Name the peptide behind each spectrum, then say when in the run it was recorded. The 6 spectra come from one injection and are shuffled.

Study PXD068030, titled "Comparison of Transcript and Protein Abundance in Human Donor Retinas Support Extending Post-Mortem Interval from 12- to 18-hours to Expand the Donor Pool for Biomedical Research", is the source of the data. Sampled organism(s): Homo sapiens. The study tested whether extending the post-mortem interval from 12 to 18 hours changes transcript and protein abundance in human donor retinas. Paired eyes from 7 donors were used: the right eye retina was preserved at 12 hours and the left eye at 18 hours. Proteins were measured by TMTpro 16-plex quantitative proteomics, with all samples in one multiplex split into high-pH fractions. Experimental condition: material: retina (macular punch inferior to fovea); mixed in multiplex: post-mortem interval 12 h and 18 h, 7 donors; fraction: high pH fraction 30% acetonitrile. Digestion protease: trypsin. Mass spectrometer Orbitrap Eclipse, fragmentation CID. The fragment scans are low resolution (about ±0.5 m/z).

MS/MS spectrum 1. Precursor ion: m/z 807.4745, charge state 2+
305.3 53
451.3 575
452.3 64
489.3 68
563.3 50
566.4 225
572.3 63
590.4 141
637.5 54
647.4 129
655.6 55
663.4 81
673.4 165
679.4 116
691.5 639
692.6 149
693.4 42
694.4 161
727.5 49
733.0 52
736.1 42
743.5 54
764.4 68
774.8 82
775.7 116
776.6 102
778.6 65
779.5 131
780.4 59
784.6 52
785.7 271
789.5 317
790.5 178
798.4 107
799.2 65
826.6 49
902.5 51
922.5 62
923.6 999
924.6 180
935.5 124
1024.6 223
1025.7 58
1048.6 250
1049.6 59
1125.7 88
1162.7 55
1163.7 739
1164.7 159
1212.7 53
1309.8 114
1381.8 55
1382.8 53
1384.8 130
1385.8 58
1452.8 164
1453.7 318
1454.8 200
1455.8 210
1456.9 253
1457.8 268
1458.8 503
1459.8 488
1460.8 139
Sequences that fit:
1. (tmtpro)-PSTTPFIDK(tmtpro) [99%]
Annotated peaks:
m/z 451.3: y1
m/z 566.4: y2
m/z 679.4: y3
m/z 826.6: y4
m/z 923.6: y5
m/z 1024.6: y6
m/z 1125.7: y7
m/z 563.3: y7 2+
m/z 1212.7: y8
m/z 489.3: b2
m/z 590.4: b3
m/z 691.5: b4
m/z 935.5: b6
m/z 1048.6: b7
m/z 1163.7: b8
m/z 572.3: b3-H2O
m/z 673.4: b4-H2O
m/z 798.4: p-H2O 2+
m/z 452.3: y1 isotope
m/z 692.6: b4 isotope
m/z 924.6: y5 isotope
m/z 1025.7: y6 isotope
m/z 1049.6: b7 isotope
m/z 1164.7: b8 isotope
RT: 56.3 min

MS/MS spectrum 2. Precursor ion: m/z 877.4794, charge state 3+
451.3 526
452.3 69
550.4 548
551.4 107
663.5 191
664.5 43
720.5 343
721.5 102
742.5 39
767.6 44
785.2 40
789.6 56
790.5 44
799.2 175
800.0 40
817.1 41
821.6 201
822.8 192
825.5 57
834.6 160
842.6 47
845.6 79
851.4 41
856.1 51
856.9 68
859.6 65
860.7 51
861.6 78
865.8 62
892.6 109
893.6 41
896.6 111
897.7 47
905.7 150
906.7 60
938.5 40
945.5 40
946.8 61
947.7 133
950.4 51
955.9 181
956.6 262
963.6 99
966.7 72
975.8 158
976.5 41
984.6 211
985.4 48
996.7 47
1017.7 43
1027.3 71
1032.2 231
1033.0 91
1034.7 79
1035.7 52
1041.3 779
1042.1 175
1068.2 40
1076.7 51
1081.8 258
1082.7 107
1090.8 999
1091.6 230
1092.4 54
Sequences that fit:
1. EQASHLGGAVFSGAGNIAAATGLVK(tmtpro) [99%]
Annotated peaks:
m/z 451.3: y1
m/z 550.4: y2
m/z 663.5: y3
m/z 720.5: y4
m/z 821.6: y5
m/z 892.6: y6
m/z 963.6: y7
m/z 1034.7: y8
m/z 767.6: y14 2+
m/z 851.4: b9
m/z 742.5: b16 2+
m/z 799.2: b17 2+
m/z 905.7: b20 2+
m/z 955.9: b21 2+
m/z 984.6: b22 2+
m/z 1041.3: b23 2+
m/z 1090.8: b24 2+
m/z 896.6: b20-H2O 2+
m/z 1032.2: b23-H2O 2+
m/z 834.6: b18 2+ or y24 3+
m/z 452.3: y1 isotope
m/z 551.4: y2 isotope
m/z 664.5: y3 isotope
m/z 721.5: y4 isotope
m/z 893.6: y6 isotope
m/z 1035.7: y8 isotope
RT: 74.2 min

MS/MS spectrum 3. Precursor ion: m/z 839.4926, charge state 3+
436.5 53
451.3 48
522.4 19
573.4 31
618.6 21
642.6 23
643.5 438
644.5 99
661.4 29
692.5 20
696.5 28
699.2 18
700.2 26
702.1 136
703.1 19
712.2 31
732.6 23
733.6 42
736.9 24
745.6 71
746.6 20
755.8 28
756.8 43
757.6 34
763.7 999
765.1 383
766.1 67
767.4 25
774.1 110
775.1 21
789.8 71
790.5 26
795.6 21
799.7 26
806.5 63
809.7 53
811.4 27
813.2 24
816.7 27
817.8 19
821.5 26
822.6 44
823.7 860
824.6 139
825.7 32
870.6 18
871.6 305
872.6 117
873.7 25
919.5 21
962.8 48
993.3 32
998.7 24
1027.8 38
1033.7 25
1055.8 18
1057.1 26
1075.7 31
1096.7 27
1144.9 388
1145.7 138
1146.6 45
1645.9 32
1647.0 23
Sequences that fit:
1. (tmtpro)-IGEWELIQESGVPLK(tmtpro)PL [99%]
Annotated peaks:
m/z 661.4: y3
m/z 871.6: y5
m/z 436.5: y5 2+
m/z 1027.8: y7
m/z 799.7: y12 2+
m/z 790.5: b4
m/z 919.5: b5
m/z 702.1: b9 2+
m/z 745.6: b10 2+
m/z 774.1: b11 2+
m/z 1645.9: b12
m/z 823.7: b12 2+
m/z 1144.9: b15 2+
m/z 643.5: y3-H2O
m/z 1096.7: y8-H2O
m/z 765.1: b11-H2O 2+
m/z 644.5: y3-H2O isotope
m/z 872.6: y5 isotope
m/z 1647.0: b12 isotope
RT: 99.2 min

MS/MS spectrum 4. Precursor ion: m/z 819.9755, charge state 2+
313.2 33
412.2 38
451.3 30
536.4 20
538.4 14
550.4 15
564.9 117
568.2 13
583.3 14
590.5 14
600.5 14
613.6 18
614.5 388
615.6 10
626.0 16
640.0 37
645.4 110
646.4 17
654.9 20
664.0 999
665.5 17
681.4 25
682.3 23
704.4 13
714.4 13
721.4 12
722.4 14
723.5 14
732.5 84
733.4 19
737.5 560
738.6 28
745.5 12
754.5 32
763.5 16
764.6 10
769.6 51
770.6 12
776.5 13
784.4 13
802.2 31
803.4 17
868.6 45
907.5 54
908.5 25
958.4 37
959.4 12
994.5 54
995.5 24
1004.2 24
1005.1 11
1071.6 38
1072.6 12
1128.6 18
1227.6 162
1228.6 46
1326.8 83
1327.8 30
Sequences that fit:
1. (tmtpro)-NLISPELGVVFF [99%]
Annotated peaks:
m/z 313.2: y2
m/z 412.2: y3
m/z 681.4: y6
m/z 907.5: y8
m/z 994.5: y9
m/z 645.4: b3
m/z 732.5: b4
m/z 958.4: b6
m/z 1071.6: b7
m/z 1227.6: b9
m/z 1326.8: b10
m/z 646.4: b3 isotope
m/z 733.4: b4 isotope
m/z 908.5: y8 isotope
m/z 959.4: b6 isotope
m/z 995.5: y9 isotope
m/z 1072.6: b7 isotope
m/z 1228.6: b9 isotope
m/z 1327.8: b10 isotope
RT: 116.6 min

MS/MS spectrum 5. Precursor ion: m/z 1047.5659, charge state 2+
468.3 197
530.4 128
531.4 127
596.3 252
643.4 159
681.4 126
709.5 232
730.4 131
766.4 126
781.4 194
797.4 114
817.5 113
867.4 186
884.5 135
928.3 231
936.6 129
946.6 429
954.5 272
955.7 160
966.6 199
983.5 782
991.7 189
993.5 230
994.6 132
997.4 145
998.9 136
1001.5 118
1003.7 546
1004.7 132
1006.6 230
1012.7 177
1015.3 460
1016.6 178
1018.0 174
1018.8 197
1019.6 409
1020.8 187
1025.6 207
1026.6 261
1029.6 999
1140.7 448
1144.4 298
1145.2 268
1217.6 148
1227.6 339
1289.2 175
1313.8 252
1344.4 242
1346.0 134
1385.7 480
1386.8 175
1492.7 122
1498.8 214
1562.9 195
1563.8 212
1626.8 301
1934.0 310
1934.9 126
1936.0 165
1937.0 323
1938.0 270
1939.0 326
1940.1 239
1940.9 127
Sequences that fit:
1. (tmtpro)-YQLGTSPYVYQLTTR [99%]
Annotated peaks:
m/z 781.4: y6
m/z 1140.7: y9
m/z 1227.6: y10
m/z 1385.7: y12
m/z 1498.8: y13
m/z 1626.8: y14
m/z 468.3: b1
m/z 596.3: b2
m/z 709.5: b3
m/z 766.4: b4
m/z 867.4: b5
m/z 954.5: b6
m/z 1313.8: b9
m/z 1025.6: y8-H2O
m/z 1026.6: y8-NH3
m/z 936.6: b6-H2O
m/z 681.4: a3
m/z 955.7: b6 isotope
m/z 1386.8: y12 isotope
RT: 69.7 min

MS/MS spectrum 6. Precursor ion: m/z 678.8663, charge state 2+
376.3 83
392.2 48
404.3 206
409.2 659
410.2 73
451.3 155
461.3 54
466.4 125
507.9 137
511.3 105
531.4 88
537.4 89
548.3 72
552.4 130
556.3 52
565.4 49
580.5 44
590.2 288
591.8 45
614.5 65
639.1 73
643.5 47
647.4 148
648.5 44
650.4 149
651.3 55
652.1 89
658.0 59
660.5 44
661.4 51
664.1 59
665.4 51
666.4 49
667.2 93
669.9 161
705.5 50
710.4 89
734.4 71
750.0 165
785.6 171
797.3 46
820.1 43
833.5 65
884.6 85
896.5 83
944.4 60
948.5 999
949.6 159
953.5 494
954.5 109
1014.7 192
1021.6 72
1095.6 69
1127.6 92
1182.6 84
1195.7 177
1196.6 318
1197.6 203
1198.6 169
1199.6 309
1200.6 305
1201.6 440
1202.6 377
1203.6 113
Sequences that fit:
1. (tmtpro)-VGWSVDFSR [99%]
Annotated peaks:
m/z 409.2: y3
m/z 710.4: y6
m/z 896.5: y7
m/z 953.5: y8
m/z 404.3: b1
m/z 461.3: b2
m/z 647.4: b3
m/z 734.4: b4
m/z 833.5: b5
m/z 948.5: b6
m/z 1095.6: b7
m/z 1182.6: b8
m/z 392.2: y3-NH3
m/z 376.3: a1
m/z 669.9: p-H2O 2+
m/z 410.2: y3 isotope
m/z 648.5: b3 isotope
m/z 949.6: b6 isotope
m/z 954.5: y8 isotope
RT: 64.9 min